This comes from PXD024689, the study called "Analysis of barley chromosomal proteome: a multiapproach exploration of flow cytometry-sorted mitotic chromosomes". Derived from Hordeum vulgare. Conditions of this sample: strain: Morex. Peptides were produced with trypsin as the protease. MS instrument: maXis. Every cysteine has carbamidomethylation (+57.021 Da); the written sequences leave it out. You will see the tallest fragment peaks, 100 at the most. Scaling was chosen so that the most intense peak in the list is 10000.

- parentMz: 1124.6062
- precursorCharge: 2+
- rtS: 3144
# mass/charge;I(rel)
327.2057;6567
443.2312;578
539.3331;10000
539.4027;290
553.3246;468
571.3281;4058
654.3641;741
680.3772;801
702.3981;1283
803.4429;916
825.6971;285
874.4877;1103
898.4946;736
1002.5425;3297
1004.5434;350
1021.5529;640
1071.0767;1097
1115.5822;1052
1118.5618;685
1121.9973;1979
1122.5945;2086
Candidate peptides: {"MIPTKPMVVETFATYPPLGR": "99%"}
Modifications: none
Calculated monoisotopic mass: 2247.1796 Da
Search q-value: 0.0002
Neutral mass: 2247.198 Da
Peaks accounted for:
327.21 → internal-PTK
443.23 → b4
539.33 → y5
553.32 → b5-H2O
571.33 → b5
654.36 → internal-PTKPMV
702.40 → y6
803.44 → y7
874.49 → y8
898.49 → b8
1002.54 → y18(2+)
1004.54 → y9-NH3
1021.55 → y9
1115.58 → p-H2O(2+)
1122.59 → y10